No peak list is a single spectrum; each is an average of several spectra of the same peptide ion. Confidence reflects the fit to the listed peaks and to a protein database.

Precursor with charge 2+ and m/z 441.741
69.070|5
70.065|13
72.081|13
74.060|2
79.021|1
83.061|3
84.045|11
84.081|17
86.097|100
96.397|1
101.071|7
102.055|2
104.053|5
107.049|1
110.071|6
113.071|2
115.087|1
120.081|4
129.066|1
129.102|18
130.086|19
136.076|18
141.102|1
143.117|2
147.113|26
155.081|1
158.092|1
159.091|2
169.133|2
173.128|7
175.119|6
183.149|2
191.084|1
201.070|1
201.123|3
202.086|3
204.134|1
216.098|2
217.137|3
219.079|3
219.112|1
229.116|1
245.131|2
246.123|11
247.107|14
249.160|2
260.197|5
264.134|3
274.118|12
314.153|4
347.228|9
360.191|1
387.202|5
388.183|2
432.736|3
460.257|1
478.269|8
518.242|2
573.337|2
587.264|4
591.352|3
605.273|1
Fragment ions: imm Q-NH3 = 84.045 | imm K-NH3 = 84.081 | imm L/I = 86.097 | a(1)+ = 101.071 | imm M = 104.053 | y(1)-H2O+ = 129.102 | y(1)-NH3+ = 130.086 | imm Y = 136.076 | y(1)+ = 147.113 | internal SI-CO = 173.128 | internal MS-CO = 191.084 | internal MS-H2O = 201.070 | internal SI = 201.123 | internal IM-CO = 217.137 | internal MS = 219.079 | internal IM = 245.131 | y(2)+ = 260.197 | a(2)+ = 264.134 | b(2)-H2O+ = 274.118 | y(3)+ = 347.228 | b(3)-H2O+ = 387.202 | b(3)-NH3+ = 388.183 | precursor-H2O++ = 432.736 | y(4)-H2O+ = 460.257 | y(4)+ = 478.269 | b(4)-H2O+ = 518.242 | y(5)-H2O+ = 573.337 | y(5)+ = 591.352 | b(5)-H2O+ = 605.273
Proposed peptide: QYIMSIK
Confidence: 0.99
Also possible: none close
Molecular formula: C40H67N9O11S; Monoisotopic mass: 881.4681 Da; Bonds covered: 5 of 6

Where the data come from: The sample is from Escherichia coli. Fragmentation was carried out by HCD.